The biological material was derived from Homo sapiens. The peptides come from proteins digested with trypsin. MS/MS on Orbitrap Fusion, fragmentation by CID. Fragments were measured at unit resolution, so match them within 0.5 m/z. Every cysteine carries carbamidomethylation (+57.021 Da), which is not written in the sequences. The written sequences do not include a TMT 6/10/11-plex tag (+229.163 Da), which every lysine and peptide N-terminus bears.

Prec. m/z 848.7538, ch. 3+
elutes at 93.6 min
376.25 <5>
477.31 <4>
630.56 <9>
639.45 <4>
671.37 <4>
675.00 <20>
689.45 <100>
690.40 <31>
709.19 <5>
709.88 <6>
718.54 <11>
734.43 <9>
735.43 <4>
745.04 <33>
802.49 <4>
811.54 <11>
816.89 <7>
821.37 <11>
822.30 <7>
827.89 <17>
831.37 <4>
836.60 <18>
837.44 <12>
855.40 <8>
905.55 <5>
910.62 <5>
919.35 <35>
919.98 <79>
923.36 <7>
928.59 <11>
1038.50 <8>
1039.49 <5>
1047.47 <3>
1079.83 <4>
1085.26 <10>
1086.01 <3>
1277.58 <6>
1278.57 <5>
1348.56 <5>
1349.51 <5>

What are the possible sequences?
- QFTQSPETEASADSFPDTK | secure

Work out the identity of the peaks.
376.25 = y1 | 630.56 = b9-18^2 | 639.45 = b9^2 | 671.37 = y4-18 | 675.00 = b10^2 | 689.45 = y4 | 690.40 = y4 iso1 | 718.54 = b11^2 | 734.43 = b4 | 735.43 = b4 iso1 | 745.04 = b12-18^2 | 802.49 = b13-18^2 | 811.54 = b13^2 | 821.37 = b5 | 822.30 = b5 iso1 | 836.60 = y5 | 837.44 = y5 iso1 | 905.55 = y6-18 | 919.35 = b15-18^2 | 923.36 = y6 | 928.59 = b15^2 | 1038.50 = y7 | 1039.49 = y7 iso1 | 1047.47 = b7 | 1085.26 = b18^2 or y18-18^2 | 1277.58 = b9 | 1278.57 = b9 iso1 | 1348.56 = b10 | 1349.51 = b10 iso1

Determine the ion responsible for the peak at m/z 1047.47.
mz=1047.47; ion=b7; description=the first 7 residues (QFTQSPE), charge 1+

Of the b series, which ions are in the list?
b4, b5, b7, b9, b10, b11, b13 and b15.

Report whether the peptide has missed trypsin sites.
Missed cleavages: none.

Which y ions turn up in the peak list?
y1, y4, y5, y6 and y7.